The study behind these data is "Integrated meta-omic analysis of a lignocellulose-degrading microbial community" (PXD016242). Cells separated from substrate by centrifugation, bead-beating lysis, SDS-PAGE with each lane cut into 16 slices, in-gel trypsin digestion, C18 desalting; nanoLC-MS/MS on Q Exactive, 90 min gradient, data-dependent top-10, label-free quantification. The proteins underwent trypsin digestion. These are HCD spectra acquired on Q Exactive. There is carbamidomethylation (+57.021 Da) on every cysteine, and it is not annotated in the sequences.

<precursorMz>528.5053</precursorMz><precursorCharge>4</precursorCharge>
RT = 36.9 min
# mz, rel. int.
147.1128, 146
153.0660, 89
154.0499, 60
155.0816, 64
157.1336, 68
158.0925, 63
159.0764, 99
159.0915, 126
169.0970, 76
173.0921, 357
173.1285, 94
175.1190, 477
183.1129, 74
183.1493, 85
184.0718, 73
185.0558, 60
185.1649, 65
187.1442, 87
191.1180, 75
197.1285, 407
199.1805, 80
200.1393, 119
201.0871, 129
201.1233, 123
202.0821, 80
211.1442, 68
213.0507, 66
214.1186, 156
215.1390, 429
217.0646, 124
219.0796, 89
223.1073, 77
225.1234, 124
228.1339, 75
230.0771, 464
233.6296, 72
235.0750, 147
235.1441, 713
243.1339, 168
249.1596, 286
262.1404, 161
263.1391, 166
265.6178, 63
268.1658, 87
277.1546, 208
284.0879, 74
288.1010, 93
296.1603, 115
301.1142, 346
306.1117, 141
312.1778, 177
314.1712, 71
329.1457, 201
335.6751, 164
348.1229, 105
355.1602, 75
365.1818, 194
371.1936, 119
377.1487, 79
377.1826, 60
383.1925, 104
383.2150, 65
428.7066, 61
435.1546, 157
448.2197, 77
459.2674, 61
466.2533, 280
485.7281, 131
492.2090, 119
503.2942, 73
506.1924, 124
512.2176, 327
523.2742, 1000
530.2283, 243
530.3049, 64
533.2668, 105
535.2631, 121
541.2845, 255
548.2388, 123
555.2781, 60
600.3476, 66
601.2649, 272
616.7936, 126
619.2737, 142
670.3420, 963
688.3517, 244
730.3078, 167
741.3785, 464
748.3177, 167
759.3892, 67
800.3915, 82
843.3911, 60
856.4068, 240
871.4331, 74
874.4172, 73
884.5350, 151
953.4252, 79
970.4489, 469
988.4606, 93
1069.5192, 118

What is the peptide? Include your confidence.
ELASM[Oxidation]AEIYVNDAFGTAHR
Estimated confidence: 99%

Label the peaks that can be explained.
y(1) 175.1190
y(2) 312.1778
y(3) 383.2150
y(5) 541.2845
y(6) 688.3517
y(7) 759.3892
y(8) 874.4172
y(9) 988.4606
b(2) 243.1339
b(3) 314.1712
b(5) 548.2388
b(6) 619.2737
b(7) 748.3177
y(1)-NH3 158.0925
y(4)-H2O 466.2533
y(4)-H2O(2+) 233.6296
y(5)-H2O 523.2742
y(5)-H2O(2+) 262.1404
y(6)-H2O 670.3420
y(6)-H2O(2+) 335.6751
y(7)-H2O 741.3785
y(7)-H2O(2+) 371.1936
y(8)-H2O 856.4068
y(8)-H2O(2+) 428.7066
y(9)-H2O 970.4489
y(9)-H2O(2+) 485.7281
y(10)-H2O 1069.5192
y(10)-H2O(2+) 535.2631
y(11)-H2O(2+) 616.7936
b(2)-H2O 225.1234
b(3)-H2O 296.1603
b(4)-H2O 383.1925
b(5)-H2O 530.2283
b(6)-CH4SO 555.2781
b(6)-H2O 601.2649
b(7)-H2O 730.3078
b(8)-H2O 843.3911
a(2) 215.1390
int. TA-H2O 155.0816
int. AS 159.0764
int. TA 173.0921
int. AE 201.0871
int. ND-CO 202.0821
int. VN 214.1186
int. SM[Oxidation]-H2O 217.0646
int. M[Oxidation]A 219.0796
int. ND 230.0771
int. SM[Oxidation] 235.0750
int. YV-CO 235.1441
int. IY-CO 249.1596
int. YV 263.1391
int. IY 277.1546
int. ASM[Oxidation]-H2O 288.1010
int. NDA 301.1142
int. ASM[Oxidation] 306.1117
int. VND 329.1457
int. M[Oxidation]AE 348.1229
int. ASM[Oxidation]A 377.1487
int. YVN 377.1826
int. SM[Oxidation]AE 435.1546
int. YVND 492.2090